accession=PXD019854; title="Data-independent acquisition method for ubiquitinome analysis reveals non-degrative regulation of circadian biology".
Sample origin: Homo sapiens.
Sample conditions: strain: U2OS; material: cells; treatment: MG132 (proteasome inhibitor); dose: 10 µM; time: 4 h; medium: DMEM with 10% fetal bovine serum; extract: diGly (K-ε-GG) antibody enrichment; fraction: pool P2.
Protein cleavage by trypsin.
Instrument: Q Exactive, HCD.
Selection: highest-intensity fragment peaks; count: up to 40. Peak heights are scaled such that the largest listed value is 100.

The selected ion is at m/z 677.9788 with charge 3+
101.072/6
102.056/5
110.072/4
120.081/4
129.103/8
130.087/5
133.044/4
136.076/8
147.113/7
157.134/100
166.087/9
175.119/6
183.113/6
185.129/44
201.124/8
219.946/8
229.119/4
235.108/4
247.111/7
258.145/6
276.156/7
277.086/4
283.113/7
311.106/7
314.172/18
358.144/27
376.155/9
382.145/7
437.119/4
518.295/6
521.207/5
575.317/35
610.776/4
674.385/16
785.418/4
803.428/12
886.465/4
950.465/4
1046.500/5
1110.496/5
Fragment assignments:
147.11  y1 +K
276.16  y2 +E
518.30  y3 +K(gg)
575.32  y4 +G
674.39  y5 +V
803.43  y6 +E
950.47  y7 +M(ox)
1110.50  y8 +C(cam)
185.13  b2 +AI
314.17  b3 +E
129.10  y1-H2O
130.09  y1-NH3
258.15  y2-H2O
785.42  y6-H2O
886.47  y7-CH4SO
1046.50  y8-CH4SO
610.78  y9-H2O++
157.13  a2
201.12  int EV-CO
229.12  int EV
235.11  int YA
247.11  int VM(ox)
277.09  int M(ox)E
283.11  int M(ox)Y-CO
311.11  int M(ox)Y
358.14  int EVM(ox)-H2O
376.16  int EVM(ox)
382.15  int M(ox)YA
437.12  int C(cam)M(ox)E
101.07  imm Q
102.06  imm E
133.04  imm C(cam)
136.08  imm Y
Sequence: AIEVM(ox)YAQC(cam)M(ox)EVGK(gg)EK - almost certain
Modifications: oxidation on M5, carbamidomethylation on C9, oxidation on M10 and a diglycine remnant of ubiquitin on K14
Theoretical neutral mass: 2030.9111 Da
Mass error: +1.7 ppm
Intensity explained: 90%
Cleavages seen: 10 of 15
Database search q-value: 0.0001
Protein: Protein-tyrosine sulfotransferase 2 (TPST2, O60704)
Location: 217-232